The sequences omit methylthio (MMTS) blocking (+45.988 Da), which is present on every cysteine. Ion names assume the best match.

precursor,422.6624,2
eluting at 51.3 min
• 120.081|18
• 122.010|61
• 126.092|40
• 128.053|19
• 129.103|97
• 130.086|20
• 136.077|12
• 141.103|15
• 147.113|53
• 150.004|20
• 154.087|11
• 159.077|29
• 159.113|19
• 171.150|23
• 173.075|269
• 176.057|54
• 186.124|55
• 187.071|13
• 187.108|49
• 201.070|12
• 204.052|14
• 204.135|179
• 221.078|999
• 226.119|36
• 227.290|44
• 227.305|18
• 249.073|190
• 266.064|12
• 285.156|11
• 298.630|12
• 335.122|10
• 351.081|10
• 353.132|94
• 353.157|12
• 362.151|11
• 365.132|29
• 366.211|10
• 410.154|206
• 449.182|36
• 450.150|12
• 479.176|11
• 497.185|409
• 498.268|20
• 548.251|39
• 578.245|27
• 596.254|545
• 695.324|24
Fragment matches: y1+ 147.11, y2+ 204.14, y3+ 353.13, y4+ 410.15, y5+ 497.19, y6+ 596.25, y6++ 298.63, y7+ 695.32, b2+ 249.07, y1-H2O+ 129.10, y1-NH3+ 130.09, y2-H2O+ 186.12, y2-NH3+ 187.11, y3-H2O+ 335.12, y5-H2O+ 479.18, y6-H2O+ 578.25, a1+ 122.01, a2+ 221.08, internal-SGCG 351.08
Top hit: CVVSGCGK
ID confidence: 0.99
Modifications: only the fixed ones
Calculated mass: 843.3111 Da
Error: -1.0 ppm
Bond coverage: 7 of 7
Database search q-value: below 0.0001
Measured neutral mass: 843.310 Da
Order not shown by the fragments: none

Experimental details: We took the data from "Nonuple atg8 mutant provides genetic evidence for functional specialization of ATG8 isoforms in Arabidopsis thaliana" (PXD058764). Sample: Arabidopsis thaliana. Experimental condition: strain: Col-0; material: seedlings, 7-day-old; extract: streptavidin pull-down of biotinylated proteins, on-bead trypsin digest. For digestion, trypsin was used. The fragmentation method was HCD, and the measurements were made on Orbitrap Exploris 480.